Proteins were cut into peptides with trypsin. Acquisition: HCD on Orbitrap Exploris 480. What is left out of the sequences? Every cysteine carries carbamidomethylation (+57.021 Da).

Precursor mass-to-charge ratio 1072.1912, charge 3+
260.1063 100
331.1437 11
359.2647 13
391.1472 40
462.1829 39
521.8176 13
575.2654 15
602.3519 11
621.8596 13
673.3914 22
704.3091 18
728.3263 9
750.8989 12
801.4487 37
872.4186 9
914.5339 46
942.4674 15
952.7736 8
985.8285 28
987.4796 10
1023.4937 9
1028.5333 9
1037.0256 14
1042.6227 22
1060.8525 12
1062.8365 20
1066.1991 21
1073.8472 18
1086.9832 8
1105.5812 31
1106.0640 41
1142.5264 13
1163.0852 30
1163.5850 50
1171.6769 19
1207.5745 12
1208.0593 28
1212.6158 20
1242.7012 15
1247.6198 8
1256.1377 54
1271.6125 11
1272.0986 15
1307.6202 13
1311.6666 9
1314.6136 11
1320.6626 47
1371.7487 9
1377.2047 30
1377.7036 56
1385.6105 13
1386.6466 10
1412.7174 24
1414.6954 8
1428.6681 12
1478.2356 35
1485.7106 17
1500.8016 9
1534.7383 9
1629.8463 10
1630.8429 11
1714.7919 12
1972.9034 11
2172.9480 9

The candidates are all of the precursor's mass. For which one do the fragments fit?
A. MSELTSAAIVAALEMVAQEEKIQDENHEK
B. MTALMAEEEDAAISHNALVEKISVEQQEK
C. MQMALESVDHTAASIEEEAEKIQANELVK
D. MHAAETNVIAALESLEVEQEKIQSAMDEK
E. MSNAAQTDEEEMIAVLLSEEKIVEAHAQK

C. Matches (b and y ions) = 3 for A, 2 for B, 36 for C, 3 for D and 3 for E.

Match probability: 0.99
Fragment assignments:
y3	359.2647
y5	602.3519
y6	673.3914
y7	801.4487
y8	914.5339
y9	1042.6227
y9++	521.8176
y10	1171.6769
y11	1242.7012
y11++	621.8596
y12	1371.7487
y13	1500.8016
y13++	750.8989
y14	1629.8463
y19++	1037.0256
y20++	1105.5812
y21++	1163.0852
y22++	1212.6158
y23++	1256.1377
y24++	1320.6626
y25++	1377.2047
y26++	1412.7174
y27++	1478.2356
y27+++	985.8285
b2	260.1063
b3	391.1472
b4	462.1829
b5	575.2654
b6	704.3091
b13	1385.6105
b16	1714.7919
b20	2172.9480
b20++	1086.9832
b22++	1207.5745
b23++	1271.6125
b26++	1428.6681
b28++	1534.7383
y17-NH3++	942.4674
y19-NH3++	1028.5333
y23-NH3++	1247.6198
y24-H2O++	1311.6666
b14-NH3++	728.3263
b21-NH3++	1142.5264
prec-H2O+++	1066.1991
int(QMA)	331.1437
y21++ M+1	1163.5850
y25++ M+1	1377.7036
y14 M+1	1630.8429